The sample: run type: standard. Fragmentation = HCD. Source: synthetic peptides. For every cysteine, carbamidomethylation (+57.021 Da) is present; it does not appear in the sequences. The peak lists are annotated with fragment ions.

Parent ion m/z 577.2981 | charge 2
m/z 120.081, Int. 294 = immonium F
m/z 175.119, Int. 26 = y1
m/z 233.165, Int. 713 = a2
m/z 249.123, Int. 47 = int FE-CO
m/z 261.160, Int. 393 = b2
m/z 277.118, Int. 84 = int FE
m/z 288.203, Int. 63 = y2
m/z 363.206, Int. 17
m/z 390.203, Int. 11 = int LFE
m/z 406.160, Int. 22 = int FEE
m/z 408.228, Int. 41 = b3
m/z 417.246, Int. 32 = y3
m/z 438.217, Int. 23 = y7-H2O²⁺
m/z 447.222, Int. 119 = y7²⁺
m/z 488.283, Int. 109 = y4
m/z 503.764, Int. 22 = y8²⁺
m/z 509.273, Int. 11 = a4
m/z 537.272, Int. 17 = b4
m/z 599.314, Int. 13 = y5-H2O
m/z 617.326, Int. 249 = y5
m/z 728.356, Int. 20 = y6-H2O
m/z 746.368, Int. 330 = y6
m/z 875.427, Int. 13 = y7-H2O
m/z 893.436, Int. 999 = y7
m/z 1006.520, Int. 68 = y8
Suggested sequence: FLFEEAELR
How sure: secure
Chemical formula: C54H80N12O16
Bond coverage: 8 of 8
Observed mass: 1152.582 Da
Order not shown by the fragments: none